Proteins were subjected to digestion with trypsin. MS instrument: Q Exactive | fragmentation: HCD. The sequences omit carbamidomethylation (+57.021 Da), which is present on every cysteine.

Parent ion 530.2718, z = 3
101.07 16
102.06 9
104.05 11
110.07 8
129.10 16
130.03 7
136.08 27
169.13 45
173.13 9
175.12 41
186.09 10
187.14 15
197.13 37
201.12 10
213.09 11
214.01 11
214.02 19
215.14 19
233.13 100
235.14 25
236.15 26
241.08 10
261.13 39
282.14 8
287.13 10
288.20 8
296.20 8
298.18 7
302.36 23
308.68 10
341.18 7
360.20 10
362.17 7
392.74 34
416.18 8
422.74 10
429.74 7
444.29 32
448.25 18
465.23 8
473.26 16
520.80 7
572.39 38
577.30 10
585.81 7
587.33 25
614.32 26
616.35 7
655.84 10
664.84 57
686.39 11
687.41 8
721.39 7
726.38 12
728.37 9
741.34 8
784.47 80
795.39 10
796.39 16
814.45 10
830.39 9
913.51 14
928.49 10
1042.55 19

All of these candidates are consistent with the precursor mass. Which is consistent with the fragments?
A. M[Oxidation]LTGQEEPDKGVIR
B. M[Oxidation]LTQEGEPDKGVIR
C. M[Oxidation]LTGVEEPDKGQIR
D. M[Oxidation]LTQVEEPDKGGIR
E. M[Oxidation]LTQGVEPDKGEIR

A
A count of matched b and y ions gives 15 for A, 13 for B, 8 for C, 7 for D and 9 for E.

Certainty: firm
Matched peaks: 101.07 -> immonium Q, 102.06 -> immonium E, 104.05 -> immonium M, 175.12 -> y1, 186.09 -> internal GQ, 187.14 -> internal LT-CO, 197.13 -> b2-CH4SO, 213.09 -> internal PD, 215.14 -> internal LT, 233.13 -> a2, 261.13 -> b2, 287.13 -> internal TGQ, 288.20 -> y2, 298.18 -> b3-CH4SO, 341.18 -> internal PDK, 362.17 -> b3, 392.74 -> y7(2+), 416.18 -> internal TGQE, 444.29 -> y4, 448.25 -> y8-H2O(2+), 572.39 -> y5, 577.30 -> y10-NH3(2+), 585.81 -> y10(2+), 614.32 -> y11(2+), 655.84 -> y12-H2O(2+), 664.84 -> y12(2+), 687.41 -> y6, 721.39 -> y13(2+), 741.34 -> b7-CH4SO, 784.47 -> y7, 913.51 -> y8, 1042.55 -> y9